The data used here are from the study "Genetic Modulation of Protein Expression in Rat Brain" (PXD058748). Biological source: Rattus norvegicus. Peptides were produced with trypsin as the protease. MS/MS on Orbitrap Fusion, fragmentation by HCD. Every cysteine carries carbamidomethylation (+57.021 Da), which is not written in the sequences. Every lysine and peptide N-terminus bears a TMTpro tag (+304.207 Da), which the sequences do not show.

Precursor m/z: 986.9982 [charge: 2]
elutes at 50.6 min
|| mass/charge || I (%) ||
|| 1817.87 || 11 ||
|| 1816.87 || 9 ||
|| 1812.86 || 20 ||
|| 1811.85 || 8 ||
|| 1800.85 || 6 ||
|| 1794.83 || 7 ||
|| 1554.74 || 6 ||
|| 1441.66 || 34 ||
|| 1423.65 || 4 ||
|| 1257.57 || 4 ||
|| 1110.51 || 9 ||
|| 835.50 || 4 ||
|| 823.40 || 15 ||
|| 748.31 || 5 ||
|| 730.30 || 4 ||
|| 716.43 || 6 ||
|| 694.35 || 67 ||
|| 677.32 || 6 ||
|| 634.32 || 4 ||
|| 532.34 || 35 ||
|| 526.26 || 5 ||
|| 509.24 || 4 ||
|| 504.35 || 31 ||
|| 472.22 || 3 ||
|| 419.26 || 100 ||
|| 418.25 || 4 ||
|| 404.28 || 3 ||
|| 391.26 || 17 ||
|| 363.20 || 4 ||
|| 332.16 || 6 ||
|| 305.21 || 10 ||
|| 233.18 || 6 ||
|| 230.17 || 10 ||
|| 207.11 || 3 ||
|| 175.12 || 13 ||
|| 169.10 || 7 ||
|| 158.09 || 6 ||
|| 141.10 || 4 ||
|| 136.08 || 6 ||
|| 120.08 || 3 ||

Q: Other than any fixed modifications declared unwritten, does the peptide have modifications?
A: No, there is none to report.

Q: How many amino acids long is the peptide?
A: Residues: 15.

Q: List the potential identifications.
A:
  NLPSFGTEEPAYSTR - almost certain

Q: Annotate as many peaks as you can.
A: 120.08 [imm F], 136.08 [imm Y], 141.10 [internal-PA-CO], 158.09 [y1-NH3], 169.10 [internal-PA], 175.12 [y1], 305.21 [whole tag], 332.16 [internal-PSF], 363.20 [y3], 391.26 [a1], 419.26 [b1], 504.35 [a2], 509.24 [y4-NH3], 526.26 [y4], 532.34 [b2], 677.32 [y6-NH3], 694.35 [y6], 716.43 [b4], 823.40 [y7], 1110.51 [y10], 1257.57 [y11], 1423.65 [y13-H2O], 1441.66 [y13], 1554.74 [y14]